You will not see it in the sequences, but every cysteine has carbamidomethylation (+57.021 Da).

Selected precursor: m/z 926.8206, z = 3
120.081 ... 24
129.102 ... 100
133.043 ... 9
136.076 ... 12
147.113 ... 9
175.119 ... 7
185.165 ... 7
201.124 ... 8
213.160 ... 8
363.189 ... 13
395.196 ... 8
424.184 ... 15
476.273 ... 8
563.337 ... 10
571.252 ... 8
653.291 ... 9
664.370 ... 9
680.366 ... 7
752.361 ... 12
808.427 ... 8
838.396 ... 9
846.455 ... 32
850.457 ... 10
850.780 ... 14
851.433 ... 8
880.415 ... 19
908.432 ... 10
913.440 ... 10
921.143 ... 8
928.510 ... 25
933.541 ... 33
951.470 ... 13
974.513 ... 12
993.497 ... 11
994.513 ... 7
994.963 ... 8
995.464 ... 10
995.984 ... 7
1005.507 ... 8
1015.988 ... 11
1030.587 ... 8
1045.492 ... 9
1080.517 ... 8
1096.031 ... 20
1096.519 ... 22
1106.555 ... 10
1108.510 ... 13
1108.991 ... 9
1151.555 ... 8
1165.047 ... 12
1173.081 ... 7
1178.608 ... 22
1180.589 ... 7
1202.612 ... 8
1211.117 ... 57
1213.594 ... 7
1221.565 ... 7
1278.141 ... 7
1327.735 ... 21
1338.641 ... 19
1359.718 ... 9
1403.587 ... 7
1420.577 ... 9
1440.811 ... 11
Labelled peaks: Imm-F 120.081, y1-H2O 129.102, Imm-C(cam) 133.043, y1 147.113, a2 185.165, b2 213.160, y3 363.189, internal-PPAE 395.196, y4 476.273, internal-PAELC 571.252, b12(2+) 664.370, y8 846.455, parent-NH3(3+) 921.143, b8 933.541, y9 974.513, b9 1030.587, y19(2+) 1045.492, y11 1178.608, b12 1327.735, y12 1338.641, b13 1440.811
Best hit: LVILIHEDPPAELCGFQGAELLSEK, 0.99
Mods: only the fixed ones
Monoisotopic mass: 2777.4310 Da
Error: +3.2 ppm
Explained intensity: 43%
Bond coverage: 12 of 24
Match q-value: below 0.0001
Protein: Rho guanine nucleotide exchange factor 40 (Arhgef40, Q3UPH7)
Observed mass: 2777.440 Da
Order taken from the database: L1-V2, I3-H6, E7-D8, P10-E12, G15-F16, G18-L21, S23-E24

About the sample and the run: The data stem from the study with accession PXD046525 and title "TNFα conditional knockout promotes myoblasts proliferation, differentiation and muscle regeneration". Taxonomy: Mus musculus. The sample: material: primary myoblasts; genotype: floxed control (Tnf flox); time: 2 days differentiation; extract: cytoplasmic protein fraction. Cleaved with trypsin. The spectra come from Orbitrap Exploris 480, and fragmentation was by HCD.